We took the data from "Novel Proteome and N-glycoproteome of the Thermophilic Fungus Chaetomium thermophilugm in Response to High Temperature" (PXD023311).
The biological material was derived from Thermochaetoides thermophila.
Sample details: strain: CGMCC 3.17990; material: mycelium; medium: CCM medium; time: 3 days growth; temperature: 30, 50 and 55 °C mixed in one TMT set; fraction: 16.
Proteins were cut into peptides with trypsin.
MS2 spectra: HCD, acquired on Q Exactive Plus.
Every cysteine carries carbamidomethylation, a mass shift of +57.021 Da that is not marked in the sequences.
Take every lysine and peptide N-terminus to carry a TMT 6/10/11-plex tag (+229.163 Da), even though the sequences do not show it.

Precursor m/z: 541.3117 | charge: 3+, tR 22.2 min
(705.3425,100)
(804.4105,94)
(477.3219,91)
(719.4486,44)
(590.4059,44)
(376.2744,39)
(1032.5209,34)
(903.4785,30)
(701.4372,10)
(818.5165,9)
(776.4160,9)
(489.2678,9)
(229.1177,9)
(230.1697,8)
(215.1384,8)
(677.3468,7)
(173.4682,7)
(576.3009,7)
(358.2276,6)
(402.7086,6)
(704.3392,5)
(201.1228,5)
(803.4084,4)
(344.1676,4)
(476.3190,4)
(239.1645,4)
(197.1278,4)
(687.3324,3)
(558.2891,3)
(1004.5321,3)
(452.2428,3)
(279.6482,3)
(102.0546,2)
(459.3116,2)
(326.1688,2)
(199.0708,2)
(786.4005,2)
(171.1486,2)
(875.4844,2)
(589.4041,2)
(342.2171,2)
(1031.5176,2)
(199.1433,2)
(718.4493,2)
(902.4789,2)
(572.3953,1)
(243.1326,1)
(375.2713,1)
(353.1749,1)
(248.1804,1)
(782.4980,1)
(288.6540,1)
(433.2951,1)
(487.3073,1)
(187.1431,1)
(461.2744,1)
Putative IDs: {"QMSEVVEITK": 0.99}
Matched intensity: 91%
Cleavages seen: 9 of 9
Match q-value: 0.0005
Source protein: ATP synthase subunit 4 (CTHT_0003360, G0RZL3)
Position in protein: 148-157
Order not fixed by the main ion series: none
Fragment annotation: {"imm(E)": 102.0546, "int. VV-CO": 171.1486, "int. IT-CO": 187.1431, "int. IT-H2O": 197.1278, "int. VV": 199.1433, "int. EV-CO": 201.1228, "int. IT": 215.1384, "int. EV": 229.1177, "whole tag": 230.1697, "y2++": 239.1645, "int. EI": 243.1326, "b1": 358.2276, "y1": 376.2744, "y2-H2O": 459.3116, "a2": 461.2744, "y2": 477.3219, "b2": 489.2678, "b3-H2O": 558.2891, "y3-H2O": 572.3953, "b3": 576.3009, "y3": 590.4059, "a4": 677.3468, "b4-H2O": 687.3324, "y4-H2O": 701.4372, "b4": 705.3425, "y4": 719.4486, "a5": 776.4160, "b5-H2O": 786.4005, "b5": 804.4105, "y5": 818.5165, "a6": 875.4844, "b6": 903.4785, "a7": 1004.5321, "b7": 1032.5209}